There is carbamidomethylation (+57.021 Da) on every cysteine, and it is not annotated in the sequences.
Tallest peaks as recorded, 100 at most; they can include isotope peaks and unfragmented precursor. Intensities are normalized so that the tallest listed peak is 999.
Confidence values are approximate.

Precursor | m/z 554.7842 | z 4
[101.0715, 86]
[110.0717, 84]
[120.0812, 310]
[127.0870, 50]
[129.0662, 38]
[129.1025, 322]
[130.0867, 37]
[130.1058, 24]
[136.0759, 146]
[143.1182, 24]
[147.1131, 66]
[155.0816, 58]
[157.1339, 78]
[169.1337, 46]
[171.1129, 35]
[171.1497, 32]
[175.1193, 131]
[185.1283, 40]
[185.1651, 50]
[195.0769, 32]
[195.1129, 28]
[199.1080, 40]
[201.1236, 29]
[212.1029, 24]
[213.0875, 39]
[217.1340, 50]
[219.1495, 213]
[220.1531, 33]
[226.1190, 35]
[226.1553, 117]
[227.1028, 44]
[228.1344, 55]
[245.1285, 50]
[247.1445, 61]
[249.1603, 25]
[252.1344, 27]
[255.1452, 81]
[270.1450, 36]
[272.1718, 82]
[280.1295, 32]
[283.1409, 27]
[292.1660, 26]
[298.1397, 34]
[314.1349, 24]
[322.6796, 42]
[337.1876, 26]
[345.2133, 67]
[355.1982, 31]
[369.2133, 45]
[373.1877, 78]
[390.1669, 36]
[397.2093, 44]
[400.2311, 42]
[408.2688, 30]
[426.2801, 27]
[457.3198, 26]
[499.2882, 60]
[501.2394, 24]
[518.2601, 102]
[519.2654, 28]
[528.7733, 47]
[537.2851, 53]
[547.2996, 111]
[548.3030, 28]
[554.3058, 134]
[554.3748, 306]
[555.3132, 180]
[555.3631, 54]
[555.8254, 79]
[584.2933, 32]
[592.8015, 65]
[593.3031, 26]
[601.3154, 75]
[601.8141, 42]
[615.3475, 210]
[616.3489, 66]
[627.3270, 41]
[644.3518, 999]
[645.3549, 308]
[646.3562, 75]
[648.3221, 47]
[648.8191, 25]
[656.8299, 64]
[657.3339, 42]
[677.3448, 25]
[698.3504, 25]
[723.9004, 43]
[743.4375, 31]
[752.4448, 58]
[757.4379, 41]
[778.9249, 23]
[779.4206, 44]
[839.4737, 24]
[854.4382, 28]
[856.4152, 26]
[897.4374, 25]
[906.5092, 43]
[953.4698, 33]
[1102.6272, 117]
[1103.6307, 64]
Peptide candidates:
1. KPEYPKPDTQQM[Oxidation]IPFQPR (confidence 99%)
Calculated mass: 2215.1096 Da
Mass error: -0.8 ppm
Share of listed intensity explained: 49%
Bonds covered: 12 of 17
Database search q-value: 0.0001
Fragment assignments: 101.07 imm(Q), 120.08 imm(F), 136.08 imm(Y), 175.12 y1, 199.11 internal-PE-CO, 213.09 internal-PD, 217.13 internal-PF-CO, 226.12 internal-QP, 226.16 b2, 227.10 internal-PE, 245.13 internal-PF, 255.15 y2-NH3, 272.17 y2, 314.13 internal-PDT, 322.68 y5^2+, 337.19 b3-H2O, 355.20 b3, 373.19 internal-PFQ, 390.17 internal-PEY, 400.23 y3, 501.24 b4-NH3, 518.26 b4, 519.27 b4 isotope, 528.77 b9^2+, 547.30 y4, 548.30 y4 isotope, 584.29 b10-NH3^2+, 592.80 b10^2+, 593.30 b10^2+ isotope, 627.33 y5-NH3, 644.35 y5, 645.35 y5 isotope, 646.36 y5 2nd isotope, 648.32 b11-NH3^2+, 648.82 b11-NH3^2+ isotope, 656.83 b11^2+, 657.33 b11^2+ isotope, 757.44 y6

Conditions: Recorded for this sample: material: SDS-PAGE gel band of immunoprecipitate; treatment: immunoprecipitation with monoclonal antibody; extract: antibody pull-down, in-gel digest. The proteins underwent trypsin digestion. Tandem mass spectra were obtained by HCD.